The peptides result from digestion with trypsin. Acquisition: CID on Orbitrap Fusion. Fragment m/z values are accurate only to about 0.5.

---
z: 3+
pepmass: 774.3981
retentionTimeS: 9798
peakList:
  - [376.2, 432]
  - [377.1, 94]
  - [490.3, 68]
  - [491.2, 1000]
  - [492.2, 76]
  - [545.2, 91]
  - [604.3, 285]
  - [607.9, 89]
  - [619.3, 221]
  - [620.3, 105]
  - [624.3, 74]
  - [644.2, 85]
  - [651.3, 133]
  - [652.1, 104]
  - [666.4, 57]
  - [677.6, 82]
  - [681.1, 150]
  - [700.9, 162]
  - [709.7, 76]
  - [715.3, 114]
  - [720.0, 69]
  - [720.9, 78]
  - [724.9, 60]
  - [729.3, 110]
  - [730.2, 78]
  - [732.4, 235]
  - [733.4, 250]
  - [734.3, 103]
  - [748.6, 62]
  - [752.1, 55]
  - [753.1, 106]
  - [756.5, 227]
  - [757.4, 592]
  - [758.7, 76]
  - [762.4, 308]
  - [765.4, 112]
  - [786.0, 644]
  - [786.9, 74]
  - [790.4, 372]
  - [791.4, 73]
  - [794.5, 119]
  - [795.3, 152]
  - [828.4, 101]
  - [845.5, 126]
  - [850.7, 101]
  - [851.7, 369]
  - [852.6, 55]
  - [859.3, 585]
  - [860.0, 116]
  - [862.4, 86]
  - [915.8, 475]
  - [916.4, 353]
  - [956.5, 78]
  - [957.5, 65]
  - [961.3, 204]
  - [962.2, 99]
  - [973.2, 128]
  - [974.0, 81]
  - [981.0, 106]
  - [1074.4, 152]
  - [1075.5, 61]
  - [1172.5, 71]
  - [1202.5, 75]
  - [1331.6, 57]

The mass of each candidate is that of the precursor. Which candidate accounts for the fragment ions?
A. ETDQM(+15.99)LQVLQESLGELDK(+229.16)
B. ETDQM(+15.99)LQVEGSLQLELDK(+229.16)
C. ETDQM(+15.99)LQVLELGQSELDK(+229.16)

The peptide is ETDQM(+15.99)LQVLQESLGELDK(+229.16) (A).

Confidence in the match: confident
Explained peaks:
376.2 y1
377.1 y1 iso1
491.2 y2
492.2 y2 iso1
604.3 y3
624.3 y9²⁺
666.4 b11²⁺
681.1 y10²⁺
700.9 b12-H2O²⁺
709.7 b12²⁺
715.3 y4-H2O
733.4 y4
757.4 b13-H2O²⁺
786.0 b14-H2O²⁺
790.4 y5
791.4 y5 iso1
794.5 y12²⁺
795.3 b14²⁺
859.3 b15²⁺
862.4 b7
915.8 b16²⁺
961.3 b8
962.2 b8 iso1
1074.4 b9
1075.5 b9 iso1
1202.5 b10
1331.6 b11